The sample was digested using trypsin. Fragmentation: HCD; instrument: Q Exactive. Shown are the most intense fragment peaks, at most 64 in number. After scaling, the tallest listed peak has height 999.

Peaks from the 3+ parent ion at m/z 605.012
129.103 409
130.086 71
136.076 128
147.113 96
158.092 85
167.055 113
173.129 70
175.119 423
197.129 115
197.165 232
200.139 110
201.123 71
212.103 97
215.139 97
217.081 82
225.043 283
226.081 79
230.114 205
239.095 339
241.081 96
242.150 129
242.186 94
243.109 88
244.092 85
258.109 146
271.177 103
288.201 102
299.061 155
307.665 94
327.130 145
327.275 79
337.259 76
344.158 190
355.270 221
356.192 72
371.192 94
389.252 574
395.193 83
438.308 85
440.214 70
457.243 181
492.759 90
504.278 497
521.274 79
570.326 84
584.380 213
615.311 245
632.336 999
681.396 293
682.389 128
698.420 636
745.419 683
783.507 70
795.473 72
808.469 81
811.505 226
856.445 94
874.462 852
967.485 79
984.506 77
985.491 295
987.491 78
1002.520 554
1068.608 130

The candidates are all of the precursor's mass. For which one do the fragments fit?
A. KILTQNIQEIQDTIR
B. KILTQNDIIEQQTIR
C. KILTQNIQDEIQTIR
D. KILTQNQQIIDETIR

A
The matched b and y ions number 14 for A, 7 for B, 10 for C and 7 for D.

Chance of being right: 99%
Fragment annotation:
| m/z | ion |
|---|---|
| 158.092 | y1-NH3 |
| 175.119 | y1 |
| 197.129 | LT-H2O internal |
| 212.103 | TQ-H2O internal |
| 215.139 | LT internal |
| 217.081 | DT internal |
| 230.114 | TQ internal |
| 242.150 | IQ internal |
| 242.186 | b2 |
| 243.109 | QN internal |
| 244.092 | QD internal |
| 258.109 | QE internal |
| 271.177 | y2-NH3 |
| 288.201 | y2 |
| 307.665 | y5-H2O++ |
| 327.275 | a3 |
| 337.259 | b3-H2O |
| 344.158 | TQN internal |
| 355.270 | b3 |
| 356.192 | QNI internal |
| 371.192 | IQE internal |
| 389.252 | y3 |
| 438.308 | b4-H2O |
| 457.243 | LTQN internal |
| 492.759 | y8-H2O++ |
| 504.278 | y4 |
| 584.380 | b5 |
| 615.311 | y5-NH3 |
| 632.336 | y5 |
| 681.396 | b6-NH3 |
| 698.420 | b6 |
| 745.419 | y6 |
| 783.507 | a7 |
| 811.505 | b7 |
| 856.445 | y7-H2O |
| 874.462 | y7 |
| 984.506 | y8-H2O |
| 985.491 | y8-NH3 |
| 1002.520 | y8 |
| 1068.608 | b9 |